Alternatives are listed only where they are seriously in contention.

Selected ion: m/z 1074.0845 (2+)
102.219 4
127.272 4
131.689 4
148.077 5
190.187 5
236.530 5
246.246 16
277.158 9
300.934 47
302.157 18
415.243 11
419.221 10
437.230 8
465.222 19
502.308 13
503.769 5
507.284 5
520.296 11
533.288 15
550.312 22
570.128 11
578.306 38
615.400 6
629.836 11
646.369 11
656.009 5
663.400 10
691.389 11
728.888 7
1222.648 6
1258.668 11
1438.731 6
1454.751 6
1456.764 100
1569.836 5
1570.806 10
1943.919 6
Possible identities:
1. GMLYLIPTPIGNLEDMTIR (highly likely, 90%)
Modifications: none
Chemical formula: C96H159N23O28S2
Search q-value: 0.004
Protein: Ribosomal RNA small subunit methyltransferase I (rsmI, A0AAW9JRN8)
Residues: 13-31
Measured neutral mass: 2146.154 Da
Fragment annotation:
* 277.158 = LY internal
* 302.157 = b3
* 437.230 = a4
* 465.222 = b4
* 520.296 = y4
* 550.312 = a5
* 578.306 = b5
* 629.836 = y11^2
* 663.400 = a6
* 691.389 = b6
* 728.888 = y13^2
* 1258.668 = y11
* 1438.731 = y13-H2O
* 1456.764 = y13
* 1569.836 = y14

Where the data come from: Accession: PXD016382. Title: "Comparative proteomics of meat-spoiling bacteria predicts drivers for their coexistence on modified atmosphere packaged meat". Recorded for this sample: material: bacterial cells; medium: meat simulation medium; time: exponential growth phase. The proteins had been digested by trypsin. The instrument in this experiment was Q Exactive HF-X; ions were fragmented by HCD.